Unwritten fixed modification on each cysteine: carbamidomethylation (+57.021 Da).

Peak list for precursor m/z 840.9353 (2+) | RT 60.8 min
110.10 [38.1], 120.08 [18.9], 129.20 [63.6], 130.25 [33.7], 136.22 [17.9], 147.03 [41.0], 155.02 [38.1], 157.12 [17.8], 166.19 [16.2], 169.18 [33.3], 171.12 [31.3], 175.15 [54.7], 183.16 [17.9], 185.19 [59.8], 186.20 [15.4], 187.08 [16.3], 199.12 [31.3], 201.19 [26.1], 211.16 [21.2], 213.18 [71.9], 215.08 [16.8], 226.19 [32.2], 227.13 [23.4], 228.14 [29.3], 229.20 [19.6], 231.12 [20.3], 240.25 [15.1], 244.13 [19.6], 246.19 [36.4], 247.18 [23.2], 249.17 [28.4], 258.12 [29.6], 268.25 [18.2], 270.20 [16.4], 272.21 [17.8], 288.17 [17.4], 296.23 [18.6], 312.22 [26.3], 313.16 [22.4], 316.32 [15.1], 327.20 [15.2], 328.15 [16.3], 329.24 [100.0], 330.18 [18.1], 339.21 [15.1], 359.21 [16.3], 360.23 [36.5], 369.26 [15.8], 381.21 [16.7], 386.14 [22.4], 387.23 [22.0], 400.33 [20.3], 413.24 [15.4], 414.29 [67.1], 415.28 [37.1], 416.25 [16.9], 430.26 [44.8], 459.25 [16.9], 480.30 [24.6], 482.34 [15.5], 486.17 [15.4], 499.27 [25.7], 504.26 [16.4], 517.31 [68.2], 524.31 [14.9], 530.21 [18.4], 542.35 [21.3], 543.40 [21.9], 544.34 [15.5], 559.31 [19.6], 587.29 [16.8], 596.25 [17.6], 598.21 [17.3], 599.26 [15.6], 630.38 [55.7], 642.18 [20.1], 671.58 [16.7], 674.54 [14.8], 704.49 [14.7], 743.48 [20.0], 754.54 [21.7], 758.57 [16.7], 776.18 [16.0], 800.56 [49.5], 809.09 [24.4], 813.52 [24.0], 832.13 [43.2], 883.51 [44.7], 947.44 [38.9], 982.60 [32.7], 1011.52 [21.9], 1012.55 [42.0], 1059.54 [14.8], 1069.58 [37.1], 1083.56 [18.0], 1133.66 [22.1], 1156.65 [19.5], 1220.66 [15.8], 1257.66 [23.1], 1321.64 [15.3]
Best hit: IVM[+15.9949]TSSVM[+15.9949]GLISTPGR (high)
Mods: oxidation on M3 and oxidation on M8
Elemental formula: C70H125N19O24S2
Theoretical neutral mass: 1679.8586 Da
Precursor mass error: -1.5 ppm
Bond coverage: 12 of 15
Precursor neutral mass: 1679.856 Da
Stretches of unproven order: I1-V2, S6-V7, P14-G15
Peak annotations: 157.12 (y(1)-H2O) | 175.15 (y(1)) | 185.19 (a(2)) | 213.18 (b(2)) | 312.22 (y(3)-NH3) | 329.24 (y(3)) | 360.23 (b(3)) | 413.24 (y(4)-NH3) | 430.26 (y(4)) | 499.27 (y(5)-H2O) | 517.31 (y(5)) | 530.21 (b(5)-H2O) | 630.38 (y(6)) | 743.48 (y(7)) | 800.56 (y(8)) | 832.13 (p-H2O++) | 947.44 (y(9)) | 1133.66 (y(11)) | 1220.66 (y(12)) | 1321.64 (y(13))

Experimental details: Recorded for this sample: organism: Salmonella enterica serovar Typhimurium; material: cells; medium: M9CA medium with glucose. The protease used was trypsin. The mass spectrometer used for acquisition was Orbitrap Fusion Lumos. Expect fragment mass errors of up to 0.5 m/z.